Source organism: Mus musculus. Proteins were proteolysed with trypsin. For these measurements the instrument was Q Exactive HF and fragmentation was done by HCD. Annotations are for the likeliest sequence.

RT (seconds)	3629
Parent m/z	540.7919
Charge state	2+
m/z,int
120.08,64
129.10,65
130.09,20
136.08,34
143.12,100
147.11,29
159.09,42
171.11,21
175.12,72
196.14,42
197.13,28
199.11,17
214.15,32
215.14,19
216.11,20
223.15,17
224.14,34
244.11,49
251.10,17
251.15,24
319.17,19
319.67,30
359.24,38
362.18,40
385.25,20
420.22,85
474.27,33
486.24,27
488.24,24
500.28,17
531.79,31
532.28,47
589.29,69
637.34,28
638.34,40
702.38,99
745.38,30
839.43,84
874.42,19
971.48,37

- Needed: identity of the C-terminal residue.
  Arginine, written R.

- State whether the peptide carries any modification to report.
  None.

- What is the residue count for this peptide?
  A total of 9 residues.

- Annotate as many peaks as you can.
  175.12: y1 +R
359.24: y3 +AL
474.27: y4 +D
589.29: y5 +D
702.38: y6 +L
839.43: y7 +H
420.22: y7++
224.14: b2-H2O
362.18: b3-NH3
214.15: a2
531.79: precursor-H2O++
532.28: precursor-NH3++
223.15: int LH-CO
251.15: int LH

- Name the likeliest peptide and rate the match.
  QLHLDDALR
Reliability: 99%
Alternative assignments: none close

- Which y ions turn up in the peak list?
  y1, y3, y4, y5, y6 and y7.